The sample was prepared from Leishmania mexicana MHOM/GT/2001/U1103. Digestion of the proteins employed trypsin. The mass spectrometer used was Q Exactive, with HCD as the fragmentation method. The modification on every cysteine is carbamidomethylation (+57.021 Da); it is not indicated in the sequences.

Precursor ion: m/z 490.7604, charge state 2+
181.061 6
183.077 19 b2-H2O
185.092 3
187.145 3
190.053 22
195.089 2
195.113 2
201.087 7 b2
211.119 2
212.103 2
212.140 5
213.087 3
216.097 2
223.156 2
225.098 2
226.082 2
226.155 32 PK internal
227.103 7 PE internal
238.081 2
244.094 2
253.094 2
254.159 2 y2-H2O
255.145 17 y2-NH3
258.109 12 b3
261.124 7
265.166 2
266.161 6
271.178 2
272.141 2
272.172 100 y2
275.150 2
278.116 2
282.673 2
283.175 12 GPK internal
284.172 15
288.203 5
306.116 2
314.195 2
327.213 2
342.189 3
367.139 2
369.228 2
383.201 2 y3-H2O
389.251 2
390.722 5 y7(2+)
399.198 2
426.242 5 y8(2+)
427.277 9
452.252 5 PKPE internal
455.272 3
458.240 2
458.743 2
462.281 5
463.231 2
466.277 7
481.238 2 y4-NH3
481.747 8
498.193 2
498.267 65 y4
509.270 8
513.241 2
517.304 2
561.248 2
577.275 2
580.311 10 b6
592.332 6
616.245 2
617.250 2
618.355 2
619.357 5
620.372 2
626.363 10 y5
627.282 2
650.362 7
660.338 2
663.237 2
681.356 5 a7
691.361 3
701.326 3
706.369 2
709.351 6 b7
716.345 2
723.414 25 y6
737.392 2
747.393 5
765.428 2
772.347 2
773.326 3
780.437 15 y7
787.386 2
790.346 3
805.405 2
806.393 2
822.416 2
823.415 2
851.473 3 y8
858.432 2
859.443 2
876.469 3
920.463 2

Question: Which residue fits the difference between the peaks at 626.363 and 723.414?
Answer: The gap equals 97.051 and corresponds to proline (P), which has a residue mass of 97.053.

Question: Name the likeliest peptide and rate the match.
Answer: (+42.01)-SAGPKPEPR, probability 0.99

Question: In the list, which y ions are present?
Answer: y2, y4, y5, y6, y7 and y8.